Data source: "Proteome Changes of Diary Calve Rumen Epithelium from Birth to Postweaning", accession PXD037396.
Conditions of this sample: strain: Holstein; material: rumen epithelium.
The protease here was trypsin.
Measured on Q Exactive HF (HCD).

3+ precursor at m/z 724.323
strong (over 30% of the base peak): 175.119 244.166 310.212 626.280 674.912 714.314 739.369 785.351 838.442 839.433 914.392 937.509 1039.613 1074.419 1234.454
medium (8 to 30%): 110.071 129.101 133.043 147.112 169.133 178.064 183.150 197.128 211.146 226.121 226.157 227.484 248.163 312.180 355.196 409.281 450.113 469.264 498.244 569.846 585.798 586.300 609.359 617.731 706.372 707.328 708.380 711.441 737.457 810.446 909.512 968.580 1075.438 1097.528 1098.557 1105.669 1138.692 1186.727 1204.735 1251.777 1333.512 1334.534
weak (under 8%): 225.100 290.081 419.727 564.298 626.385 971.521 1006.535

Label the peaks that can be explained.
y1 +R	175.119
y2 +H	312.180
y4 +GE	498.244
y6 +SE	714.314
y7 +A	785.351
y8 +E	914.392
y9 +C(cam)	1074.419
y10 +C(cam)	1234.454
y10++	617.731
y11 +V	1333.512
b5	626.280
b6 +L	739.369
b7 +V	838.442
b7++	419.727
b8 +V	937.509
b8++	469.264
b9 +C(cam)	1097.528
a7	810.446
a8	909.512
int C(cam)E	290.081
int C(cam)C(cam)E	450.113
imm(H)	110.071
imm(C(cam))	133.043

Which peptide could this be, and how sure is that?
1. RPQEDLVVC(cam)C(cam)EASEGEHR 99%

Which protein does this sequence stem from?
Transmembrane protein 79 (TMEM79, Q5E9U3), residues 140 to 157.

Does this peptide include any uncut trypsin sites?
No missed sites.

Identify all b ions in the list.
b5, b6, b7, b8 and b9.